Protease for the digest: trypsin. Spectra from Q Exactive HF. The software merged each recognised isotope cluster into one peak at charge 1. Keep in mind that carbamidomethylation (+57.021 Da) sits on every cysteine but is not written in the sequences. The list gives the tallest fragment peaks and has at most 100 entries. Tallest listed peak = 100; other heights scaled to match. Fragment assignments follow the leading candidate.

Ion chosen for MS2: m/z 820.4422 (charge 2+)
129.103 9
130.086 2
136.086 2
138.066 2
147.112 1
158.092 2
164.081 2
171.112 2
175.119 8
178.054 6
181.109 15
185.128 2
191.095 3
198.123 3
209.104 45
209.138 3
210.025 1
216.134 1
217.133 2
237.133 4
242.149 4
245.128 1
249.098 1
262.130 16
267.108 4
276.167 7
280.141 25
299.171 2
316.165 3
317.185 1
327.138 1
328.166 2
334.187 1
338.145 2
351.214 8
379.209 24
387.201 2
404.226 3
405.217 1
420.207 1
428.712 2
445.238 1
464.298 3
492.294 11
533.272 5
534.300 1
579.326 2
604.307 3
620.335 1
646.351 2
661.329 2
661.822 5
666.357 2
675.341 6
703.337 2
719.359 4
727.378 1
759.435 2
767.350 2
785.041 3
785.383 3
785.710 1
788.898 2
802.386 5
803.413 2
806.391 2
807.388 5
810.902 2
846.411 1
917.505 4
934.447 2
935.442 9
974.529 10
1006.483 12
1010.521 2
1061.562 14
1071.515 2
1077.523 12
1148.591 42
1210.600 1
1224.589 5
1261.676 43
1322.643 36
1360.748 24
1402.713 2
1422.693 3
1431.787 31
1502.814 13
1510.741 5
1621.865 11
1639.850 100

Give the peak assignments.
y1-NH3+ (158.092) | int. AV (171.112) | y1+ (175.119) | a2+ (181.109) | b2-H2O+ (191.095) | b2+ (209.104) | int. IQ (242.149) | b3-H2O+ (262.130) | y2+ (276.167) | b3+ (280.141) | a4+ (351.214) | b4+ (379.209) | y3-H2O+ (387.201) | a5+ (464.298) | b5+ (492.294) | y4+ (533.272) | b6+ (579.326) | y5+ (646.351) | b7+ (666.357) | y6+ (759.435) | y8+ (917.505) | y9+ (974.529) | y10+ (1061.562) | y11+ (1148.591) | y12+ (1261.676) | y13+ (1360.748) | y14+ (1431.787) | y15+ (1502.814)

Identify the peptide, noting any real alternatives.
HAAVLSSGGTIIQETR - 0.99

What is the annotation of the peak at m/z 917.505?
Peak m/z 917.505 -> y8+: the last 8 residues (GTIIQETR), charge 1+.